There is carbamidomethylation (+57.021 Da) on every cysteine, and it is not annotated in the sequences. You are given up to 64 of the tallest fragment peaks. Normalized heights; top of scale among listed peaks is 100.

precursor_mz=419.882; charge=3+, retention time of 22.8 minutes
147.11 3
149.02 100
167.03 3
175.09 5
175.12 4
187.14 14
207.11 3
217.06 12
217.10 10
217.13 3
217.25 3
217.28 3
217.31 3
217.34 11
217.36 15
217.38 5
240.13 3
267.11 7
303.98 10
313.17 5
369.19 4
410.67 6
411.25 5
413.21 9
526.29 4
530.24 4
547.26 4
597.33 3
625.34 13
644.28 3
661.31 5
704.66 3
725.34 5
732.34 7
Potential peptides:
  QRFDNALHEK (prob. 0.99)
Formula: C54H84N18O17; Calculated monoisotopic mass: 1256.6262 Da; Intensity explained: 15%; Bonds covered: 5 of 9; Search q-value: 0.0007; Protein match: Receptor expression-enhancing protein 5 (reep5, Q6PBX9); Protein's organism: Danio rerio; Neutral mass: 1256.624 Da
What each peak is:
m/z 147.11: y1
m/z 413.21: y3
m/z 207.11: y3(2+)
m/z 526.29: y4
m/z 597.33: y5
m/z 547.26: b4
m/z 661.31: b5
m/z 732.34: b6
m/z 530.24: b4-NH3
m/z 644.28: b5-NH3

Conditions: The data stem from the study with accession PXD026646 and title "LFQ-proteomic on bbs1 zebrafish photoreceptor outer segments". Organism(s): Danio rerio. Sample details: material: photoreceptor outer segments (retina); genotype: wild type sibling; time: adult, 5 months; extract: sucrose gradient enriched outer segments. The digestion used trypsin. MS instrument: Q Exactive HF | fragmentation: HCD.